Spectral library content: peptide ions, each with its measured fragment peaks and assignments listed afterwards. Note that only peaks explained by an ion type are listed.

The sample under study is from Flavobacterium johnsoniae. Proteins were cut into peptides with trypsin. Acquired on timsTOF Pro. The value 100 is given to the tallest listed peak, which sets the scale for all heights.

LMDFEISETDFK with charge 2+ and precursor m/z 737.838
mz[360.16]=36 [b3]
mz[409.21]=26 [y3]
mz[476.22]=13 [y8-NH3++]
mz[639.30]=22 [y5]
mz[708.31]=12 [y6-H2O]
mz[726.33]=100 [y6]
mz[821.40]=14 [y7-H2O]
mz[839.42]=59 [y7]
mz[968.45]=46 [y8]
mz[1115.53]=42 [y9]
mz[1230.56]=37 [y10]
Estimated probability: 99%